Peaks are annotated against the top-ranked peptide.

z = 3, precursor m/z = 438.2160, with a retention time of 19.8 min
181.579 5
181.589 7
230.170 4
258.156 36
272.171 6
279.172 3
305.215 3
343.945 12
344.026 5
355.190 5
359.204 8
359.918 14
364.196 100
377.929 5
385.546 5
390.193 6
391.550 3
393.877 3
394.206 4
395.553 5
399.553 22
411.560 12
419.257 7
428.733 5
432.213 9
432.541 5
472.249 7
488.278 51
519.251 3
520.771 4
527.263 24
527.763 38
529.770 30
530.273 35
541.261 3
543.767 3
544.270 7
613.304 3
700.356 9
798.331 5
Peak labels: {"y2": 272.171, "y3": 359.204, "y4++": 258.156, "y6++": 364.196, "b1": 419.257, "b4": 798.331, "y5-NH3": 613.304, "y6-H2O++": 355.190, "b2-H3PO4": 488.278, "b4-H3PO4": 700.356, "b5-H3PO4++": 428.733, "b6-H3PO4++": 472.249, "b7-H3PO4++": 520.771, "precursor-H2O+++": 432.213, "precursor-NH3+++": 432.541, "tag ion": 305.215}
Proposed peptides:
* (+304.21)-NS(+79.97)PDRSPR: 0.99
Modifications: a TMTpro tag on the N-terminus and phosphorylation on S2
Bonds covered: 5 of 7
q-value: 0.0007
Neutral mass: 1311.626 Da
Stretches of unproven order: P3-D4, P7-R8

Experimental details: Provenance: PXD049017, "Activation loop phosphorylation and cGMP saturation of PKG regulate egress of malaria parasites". This sample is of Plasmodium falciparum 3D7 origin. Experimental condition: strain: 3D7; material: schizonts; treatment: compound 2 for 2 h then washout for 15 min; extract: phosphopeptides (SMOAC TiO2 and Fe-NTA), high pH reversed-phase fraction; tmt mix: PKG-GFP control, pkg T695A and pkg T695E lines (rapamycin treated), 3 biological x 2 technical replicates; fraction: 4. Peptides were produced with trypsin as the protease. Instrument: Orbitrap Eclipse (fragmentation by CID).